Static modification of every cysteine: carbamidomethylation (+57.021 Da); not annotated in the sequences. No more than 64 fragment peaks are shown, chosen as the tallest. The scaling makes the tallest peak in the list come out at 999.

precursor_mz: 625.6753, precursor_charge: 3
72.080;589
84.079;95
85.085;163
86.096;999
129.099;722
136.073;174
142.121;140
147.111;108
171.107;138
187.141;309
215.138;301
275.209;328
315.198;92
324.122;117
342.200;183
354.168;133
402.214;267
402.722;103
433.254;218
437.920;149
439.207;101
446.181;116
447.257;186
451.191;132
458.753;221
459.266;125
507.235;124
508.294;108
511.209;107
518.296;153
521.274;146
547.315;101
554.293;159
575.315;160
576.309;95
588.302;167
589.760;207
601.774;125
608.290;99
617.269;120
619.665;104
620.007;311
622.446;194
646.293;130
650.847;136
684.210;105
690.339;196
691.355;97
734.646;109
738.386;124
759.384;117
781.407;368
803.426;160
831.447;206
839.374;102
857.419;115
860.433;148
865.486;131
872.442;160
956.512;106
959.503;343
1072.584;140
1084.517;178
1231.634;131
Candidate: VTISKDDTVILDGAGDKK (0.99)
Chemical formula: C80H139N21O30
Precursor error: +2.3 ppm
Cleavages seen: 12 of 17
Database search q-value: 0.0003
Protein match: Chaperonin CPN60-2 (L484_026880, W9R5Z3)
Residues the ladder does not order: V1-I3, S4-D6, G15-D16
Annotation: 72.080 imm V, 86.096 imm L/I, 147.111 y1, 215.138 internal-TI, 275.209 y2, 342.200 internal-ILD, 402.214 y8 2+, 447.257 y4, 458.753 y9 2+, 508.294 y10 2+, 518.296 y5, 521.274 y15 3+, 575.315 y6, 619.665 p-H2O 3+, 620.007 p-NH3 3+, 650.847 b12 2+, 690.339 y7, 759.384 b7, 781.407 y15 2+, 803.426 y8, 860.433 b8, 959.503 b9, 1072.584 b10, 1231.634 y12

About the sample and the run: Organism(s): Morus alba. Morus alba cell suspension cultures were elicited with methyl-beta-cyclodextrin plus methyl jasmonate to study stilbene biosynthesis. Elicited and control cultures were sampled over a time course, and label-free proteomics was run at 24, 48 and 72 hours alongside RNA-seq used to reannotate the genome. Digestion of the proteins employed trypsin. Acquired on 6550 iFunnel Q-TOF LC/MS with CID.